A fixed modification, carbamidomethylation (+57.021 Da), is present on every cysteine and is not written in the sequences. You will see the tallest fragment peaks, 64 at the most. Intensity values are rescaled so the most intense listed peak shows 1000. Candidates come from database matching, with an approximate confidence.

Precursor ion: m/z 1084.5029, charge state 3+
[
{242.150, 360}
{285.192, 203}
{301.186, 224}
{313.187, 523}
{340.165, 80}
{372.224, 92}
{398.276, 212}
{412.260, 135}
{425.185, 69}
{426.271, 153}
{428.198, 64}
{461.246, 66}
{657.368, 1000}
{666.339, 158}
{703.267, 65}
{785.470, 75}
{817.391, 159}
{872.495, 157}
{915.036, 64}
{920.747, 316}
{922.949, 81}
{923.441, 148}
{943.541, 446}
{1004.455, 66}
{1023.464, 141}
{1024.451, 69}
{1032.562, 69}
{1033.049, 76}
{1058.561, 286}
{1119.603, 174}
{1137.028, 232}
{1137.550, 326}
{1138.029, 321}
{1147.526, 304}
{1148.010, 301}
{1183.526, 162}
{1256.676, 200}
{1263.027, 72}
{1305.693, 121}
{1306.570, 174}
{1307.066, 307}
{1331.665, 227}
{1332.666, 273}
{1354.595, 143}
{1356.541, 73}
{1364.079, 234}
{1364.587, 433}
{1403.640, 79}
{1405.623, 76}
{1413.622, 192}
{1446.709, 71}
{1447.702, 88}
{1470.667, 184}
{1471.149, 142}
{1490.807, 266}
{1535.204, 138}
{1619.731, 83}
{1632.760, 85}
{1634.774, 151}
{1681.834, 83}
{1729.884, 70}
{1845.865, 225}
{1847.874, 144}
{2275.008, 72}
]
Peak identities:
y4: 461.246
y6 +PV: 657.368
y7 +K: 785.470
y8 +S: 872.495
y9 +A: 943.541
y10 +D: 1058.561
y12 +SW: 1331.665
y12^2+: 666.339
y13 +D: 1446.709
y14 +W: 1632.760
y20^2+: 1147.526
y23^2+ +SCA: 1306.570
y24^2+ +D: 1364.079
y25^2+ +V: 1413.622
b3 +ALG: 242.150
b4 +A: 313.187
b5 +L: 426.271
b16: 1619.731
a4: 285.192
a5: 398.276
internal-PGLC: 428.198
y23^2+ iso1: 1307.066
y12 iso1: 1332.666
y24^2+ iso1: 1364.587
y13 iso1: 1447.702
First choice: ALGALVDSCAPGLCPDWDSWDASKPVTNAR plus a sodium ion in place of a proton (+21.982 Da), site not determined (0.90)
From protein: Filamin-A (FLNA, P21333)
Protein positions: 197-226

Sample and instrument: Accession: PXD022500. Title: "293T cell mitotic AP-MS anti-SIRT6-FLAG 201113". The sample originates from Homo sapiens. Conditions of this sample: strain: HEK293T; material: cells; treatment: paclitaxel (mitotic arrest); time: mitosis; medium: DMEM with 10% fetal bovine serum; extract: anti-FLAG immunoprecipitation, in-gel digest. The protease used was trypsin. The instrument in this experiment was Q Exactive HF; ions were fragmented by HCD.